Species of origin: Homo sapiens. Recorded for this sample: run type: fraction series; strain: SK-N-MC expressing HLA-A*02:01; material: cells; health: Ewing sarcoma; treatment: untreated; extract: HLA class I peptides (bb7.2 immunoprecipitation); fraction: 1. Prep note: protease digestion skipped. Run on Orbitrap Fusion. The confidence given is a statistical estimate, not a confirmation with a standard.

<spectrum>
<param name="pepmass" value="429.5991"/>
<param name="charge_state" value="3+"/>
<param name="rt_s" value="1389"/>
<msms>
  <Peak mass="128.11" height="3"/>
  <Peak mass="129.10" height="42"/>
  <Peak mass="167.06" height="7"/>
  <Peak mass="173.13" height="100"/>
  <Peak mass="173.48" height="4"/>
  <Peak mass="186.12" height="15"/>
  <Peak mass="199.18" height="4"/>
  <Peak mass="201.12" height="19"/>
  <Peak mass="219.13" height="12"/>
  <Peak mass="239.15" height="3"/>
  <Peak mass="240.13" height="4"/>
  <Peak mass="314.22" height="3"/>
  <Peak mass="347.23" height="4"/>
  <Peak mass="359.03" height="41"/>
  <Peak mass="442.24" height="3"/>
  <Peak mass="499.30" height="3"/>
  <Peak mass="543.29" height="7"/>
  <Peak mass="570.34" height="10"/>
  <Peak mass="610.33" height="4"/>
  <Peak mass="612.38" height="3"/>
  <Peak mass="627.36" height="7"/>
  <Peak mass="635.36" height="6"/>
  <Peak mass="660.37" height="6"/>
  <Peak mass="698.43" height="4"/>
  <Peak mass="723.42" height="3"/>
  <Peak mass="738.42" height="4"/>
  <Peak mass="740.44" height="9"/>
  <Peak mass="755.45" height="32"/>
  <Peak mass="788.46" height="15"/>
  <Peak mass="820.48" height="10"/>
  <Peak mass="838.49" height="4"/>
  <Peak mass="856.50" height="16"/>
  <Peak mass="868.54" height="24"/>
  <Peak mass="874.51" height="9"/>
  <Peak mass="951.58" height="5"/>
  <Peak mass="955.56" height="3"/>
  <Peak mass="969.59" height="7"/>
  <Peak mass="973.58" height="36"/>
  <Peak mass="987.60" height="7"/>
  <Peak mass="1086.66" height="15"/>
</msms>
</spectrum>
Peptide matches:
1. SLIGKKGQQKTV 0.99
Chemical formula: C56H103N17O17 | Intensity explained: 44% | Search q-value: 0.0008 | From protein: Histone H2A.Z (H2AZ1, P0C0S5) | Organism: Homo sapiens | Precursor neutral mass: 1285.775 Da | Residues whose order the peaks leave open: S1-L2, G4-K5, G7-Q9, T11-V12
What each peak is: 219.13 [y2 +TV]; 347.23 [y3 +K]; 660.37 [y6 +GQQ]; 788.46 [y7 +K]; 973.58 [y9 +GK]; 1086.66 [y10 +I]; 201.12 [b2 +SL]; 173.13 [a2]; 186.12 [internal GK]; 314.22 [internal GKK]; 442.24 [internal KGQQ]